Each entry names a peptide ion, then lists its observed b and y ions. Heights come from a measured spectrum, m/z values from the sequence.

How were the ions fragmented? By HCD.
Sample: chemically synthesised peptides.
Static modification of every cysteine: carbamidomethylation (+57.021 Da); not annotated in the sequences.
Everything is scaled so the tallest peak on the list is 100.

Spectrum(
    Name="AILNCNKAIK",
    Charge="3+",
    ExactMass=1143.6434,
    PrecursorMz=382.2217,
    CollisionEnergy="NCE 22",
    data={147.113: (5, "y1"), 185.128: (10, "b2"), 260.197: (1, "y2"), 298.213: (1, "b3"), 331.234: (1, "y3"), 367.205: (2, "y6^2"), 407.716: (1, "b7^2"), 424.226: (18, "y7^2"), 459.329: (1, "y4"), 480.768: (100, "y8^2"), 537.310: (8, "y9^2"), 573.372: (1, "y5"), 733.403: (5, "y6"), 814.424: (3, "b7"), 847.445: (3, "y7"), 885.461: (1, "b8"), 960.530: (1, "y8")}
)

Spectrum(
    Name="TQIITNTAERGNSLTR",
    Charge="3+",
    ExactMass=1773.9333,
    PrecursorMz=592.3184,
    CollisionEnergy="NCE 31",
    data={175.119: (2, "y1"), 230.114: (36, "b2"), 343.198: (7, "b3"), 402.228: (1, "y7^2"), 502.268: (1, "y9^2"), 552.791: (2, "y10^2"), 609.813: (8, "y11^2"), 647.347: (1, "y6"), 660.337: (40, "y12^2"), 716.879: (66, "y13^2"), 773.421: (100, "y14^2"), 837.450: (2, "y15^2")}
)

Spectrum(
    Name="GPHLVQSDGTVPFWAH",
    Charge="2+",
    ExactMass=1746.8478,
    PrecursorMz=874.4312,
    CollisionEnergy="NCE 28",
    data={155.081: (1, "b2"), 156.077: (68, "y1"), 227.114: (29, "y2"), 292.140: (40, "b3"), 405.224: (42, "b4"), 413.193: (18, "y3"), 446.220: (2, "b9^2"), 504.293: (43, "b5"), 546.278: (1, "b11^2"), 560.262: (4, "y4"), 594.804: (2, "b12^2"), 632.352: (16, "b6"), 657.314: (100, "y5"), 719.383: (4, "b7"), 756.383: (7, "y6"), 761.378: (2, "b14^2"), 796.896: (3, "b15^2"), 797.394: (41, "y14^2"), 834.410: (10, "b8"), 845.920: (4, "y15^2"), 857.430: (8, "y7"), 891.432: (3, "b9"), 914.452: (14, "y8"), 992.480: (10, "b10"), 1029.479: (7, "y9"), 1091.548: (46, "b11"), 1116.511: (17, "y10"), 1188.601: (2, "b12"), 1244.569: (16, "y11"), 1335.669: (10, "b13"), 1343.638: (24, "y12"), 1456.722: (10, "y13"), 1521.749: (9, "b14"), 1592.786: (14, "b15"), 1593.781: (10, "y14")}
)

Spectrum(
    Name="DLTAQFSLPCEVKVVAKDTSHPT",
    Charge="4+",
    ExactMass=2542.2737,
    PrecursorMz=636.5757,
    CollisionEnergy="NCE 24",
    data={120.066: (16, "y1"), 217.118: (16, "y2"), 229.118: (47, "b2"), 330.166: (24, "b3"), 401.203: (9, "b4"), 529.262: (9, "b5"), 556.619: (26, "y15^3"), 594.314: (11, "y16^3"), 623.324: (36, "y17^3"), 672.347: (80, "y18^3"), 676.330: (5, "b6"), 715.033: (45, "y19^3"), 738.712: (53, "y20^3"), 772.395: (100, "y21^3"), 834.425: (56, "y15^2"), 890.967: (8, "y16^2"), 934.483: (19, "y17^2"), 1008.017: (23, "y18^2")}
)

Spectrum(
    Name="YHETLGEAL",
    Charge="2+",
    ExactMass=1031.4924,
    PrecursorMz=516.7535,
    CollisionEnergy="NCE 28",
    data={132.102: (69, "y1"), 203.139: (58, "y2"), 301.130: (15, "b2"), 332.182: (1, "y3"), 389.203: (1, "y4"), 415.688: (7, "b7^2"), 430.172: (14, "b3"), 451.206: (5, "b8^2"), 531.220: (11, "b4"), 644.304: (24, "b5"), 701.325: (24, "b6"), 830.368: (100, "b7"), 901.405: (67, "b8")}
)

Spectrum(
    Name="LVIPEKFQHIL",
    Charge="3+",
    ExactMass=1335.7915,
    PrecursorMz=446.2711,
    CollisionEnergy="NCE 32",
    data={132.102: (12, "y1"), 213.160: (49, "b2"), 245.186: (18, "y2"), 382.245: (13, "y3"), 457.758: (3, "y7^2"), 506.285: (100, "y8^2"), 562.827: (12, "y9^2"), 657.372: (9, "y5"), 785.467: (20, "y6"), 914.509: (14, "y7"), 1011.562: (28, "y8")}
)

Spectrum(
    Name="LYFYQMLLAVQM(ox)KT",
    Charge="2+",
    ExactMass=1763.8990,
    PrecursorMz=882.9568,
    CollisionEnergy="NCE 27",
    data={248.160: (22, "y2"), 277.155: (100, "b2"), 395.196: (32, "y3"), 424.223: (55, "b3"), 523.254: (54, "y4"), 587.286: (5, "b4"), 622.323: (62, "y5"), 693.360: (92, "y6"), 715.345: (13, "b5"), 744.883: (4, "y12^2"), 806.444: (69, "y7"), 826.415: (4, "y13^2"), 846.385: (31, "b6"), 919.528: (54, "y8"), 959.470: (27, "b7"), 1050.569: (56, "y9"), 1072.554: (18, "b8"), 1143.591: (20, "b9"), 1178.627: (40, "y10"), 1242.659: (4, "b10"), 1341.691: (37, "y11"), 1488.759: (24, "y12")}
)

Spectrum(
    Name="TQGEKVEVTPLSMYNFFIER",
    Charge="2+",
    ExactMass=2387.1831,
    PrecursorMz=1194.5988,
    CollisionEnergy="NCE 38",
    data={175.119: (44, "y1"), 230.114: (64, "b2"), 287.135: (41, "b3"), 304.162: (5, "y2"), 416.178: (35, "b4"), 417.246: (7, "y3"), 544.273: (8, "b5"), 564.314: (6, "y4"), 643.341: (33, "b6"), 711.382: (6, "y5"), 772.384: (22, "b7"), 871.452: (7, "b8"), 988.489: (9, "y7"), 1119.529: (8, "y8"), 1206.561: (17, "y9"), 1416.698: (100, "y11"), 1517.746: (32, "y12"), 1616.814: (14, "y13"), 1745.857: (12, "y14")}
)

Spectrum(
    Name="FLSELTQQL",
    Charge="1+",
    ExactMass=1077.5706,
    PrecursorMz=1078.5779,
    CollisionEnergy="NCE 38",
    data={132.102: (10, "y1"), 260.160: (20, "y2"), 261.160: (100, "b2"), 348.192: (40, "b3"), 388.219: (3, "y3"), 477.234: (25, "b4"), 590.318: (5, "b5"), 691.366: (4, "b6")}
)

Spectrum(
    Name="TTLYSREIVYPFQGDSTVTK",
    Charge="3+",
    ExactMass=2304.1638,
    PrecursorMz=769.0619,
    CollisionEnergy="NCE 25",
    data={147.113: (13, "y1"), 203.103: (10, "b2"), 248.160: (6, "y2"), 426.217: (8, "b7^2"), 482.759: (12, "b8^2"), 532.293: (10, "b9^2"), 540.272: (100, "y10^2"), 613.824: (6, "b10^2"), 621.804: (56, "y11^2"), 650.336: (6, "y6"), 662.351: (8, "b11^2"), 707.357: (33, "y7"), 835.416: (27, "y8"), 851.426: (7, "b7"), 913.968: (6, "y16^2"), 964.510: (20, "b8"), 982.484: (19, "y9"), 995.499: (29, "y17^2"), 1052.042: (25, "y18^2"), 1063.578: (85, "b9"), 1079.537: (100, "y10"), 1226.642: (71, "b10"), 1242.600: (11, "y11")}
)

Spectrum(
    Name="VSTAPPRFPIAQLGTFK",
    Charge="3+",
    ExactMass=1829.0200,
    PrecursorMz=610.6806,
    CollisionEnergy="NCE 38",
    data={147.113: (45, "y1"), 187.108: (27, "b2"), 288.155: (3, "b3"), 294.181: (54, "y2"), 359.193: (3, "b4"), 395.229: (15, "y3"), 452.250: (34, "y4"), 565.334: (32, "y5"), 639.372: (3, "y11^2"), 687.898: (34, "y12^2"), 693.393: (7, "y6"), 736.425: (100, "y13^2"), 764.430: (14, "y7"), 771.943: (25, "y14^2"), 822.467: (17, "y15^2"), 865.983: (18, "y16^2"), 877.514: (3, "y8"), 974.567: (5, "y9"), 1121.635: (3, "y10"), 1374.789: (6, "y12"), 1471.842: (4, "y13")}
)

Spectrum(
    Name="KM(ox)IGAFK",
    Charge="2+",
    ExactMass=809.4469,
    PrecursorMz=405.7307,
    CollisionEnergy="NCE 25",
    data={147.113: (100, "y1"), 276.138: (14, "b2"), 294.181: (33, "y2"), 365.218: (94, "y3"), 389.222: (10, "b3"), 422.240: (26, "y4"), 517.280: (24, "b5"), 535.324: (63, "y5"), 664.349: (45, "b6"), 682.359: (89, "y6")}
)

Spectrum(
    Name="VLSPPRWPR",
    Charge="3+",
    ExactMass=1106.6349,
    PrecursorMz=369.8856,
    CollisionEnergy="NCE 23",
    data={175.119: (1, "y1"), 213.160: (7, "b2"), 300.192: (1, "b3"), 356.206: (1, "y5^2"), 404.732: (8, "y6^2"), 448.248: (100, "y7^2"), 504.791: (48, "y8^2"), 711.405: (1, "y5")}
)

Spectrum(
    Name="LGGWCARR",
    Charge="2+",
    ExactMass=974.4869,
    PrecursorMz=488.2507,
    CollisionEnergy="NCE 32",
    data={171.113: (34, "b2"), 175.119: (100, "y1"), 228.134: (19, "b3"), 281.648: (7, "y4^2"), 374.687: (12, "y5^2"), 402.257: (8, "y3"), 403.198: (34, "y6^2"), 414.214: (11, "b4"), 431.709: (71, "y7^2"), 562.288: (16, "y4"), 574.244: (5, "b5"), 801.382: (35, "b7"), 805.389: (4, "y6"), 862.410: (18, "y7")}
)